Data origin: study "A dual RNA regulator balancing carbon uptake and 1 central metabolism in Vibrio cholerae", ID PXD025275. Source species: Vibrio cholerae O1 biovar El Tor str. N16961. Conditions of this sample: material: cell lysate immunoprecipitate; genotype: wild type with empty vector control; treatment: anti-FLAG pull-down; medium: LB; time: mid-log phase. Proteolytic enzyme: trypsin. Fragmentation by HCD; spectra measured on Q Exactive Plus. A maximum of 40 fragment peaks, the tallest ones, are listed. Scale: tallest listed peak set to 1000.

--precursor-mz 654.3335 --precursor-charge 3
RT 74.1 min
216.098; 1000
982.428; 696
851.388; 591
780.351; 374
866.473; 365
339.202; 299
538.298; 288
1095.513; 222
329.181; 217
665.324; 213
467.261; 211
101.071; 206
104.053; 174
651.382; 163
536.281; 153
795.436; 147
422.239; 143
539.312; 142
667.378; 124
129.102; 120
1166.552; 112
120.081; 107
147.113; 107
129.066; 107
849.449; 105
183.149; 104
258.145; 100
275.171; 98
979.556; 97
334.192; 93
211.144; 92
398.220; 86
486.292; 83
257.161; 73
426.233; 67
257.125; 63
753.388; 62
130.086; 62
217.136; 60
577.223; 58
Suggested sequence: TNIPLQQAIMADENFQK (almost certain, 99%)
Modifications: none
Theoretical neutral mass: 1959.9724 Da
Precursor mass error: +3.2 ppm
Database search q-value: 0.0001
Protein match: Biotin carboxylase (VC_0295, Q9KV62)
Position in protein: 416-432
Taxon: Vibrio cholerae
Neutral mass: 1959.979 Da
Order not shown by the fragments: T1-N2, L5-Q6
Annotation:
mz,ion
216.098,b2+
982.428,y8+
851.388,y7+
780.351,y6+
866.473,b8+
339.202,internal PLQ
538.298,internal PLQQA
1095.513,y9+
329.181,b3+
665.324,y5+
467.261,internal PLQQ
101.071,immonium Q
104.053,immonium M
651.382,internal PLQQAI
536.281,y4+
795.436,b7+
422.239,y3+
667.378,b6+
129.102,y1-H2O+
1166.552,y10+
120.081,immonium F
147.113,y1+
849.449,b8-NH3+
183.149,internal IP-CO
258.145,y2-NH3+
275.171,y2+
979.556,b9+
211.144,internal IP
257.161,y2-H2O+
426.233,b4+
257.125,internal QQ
130.086,y1-NH3+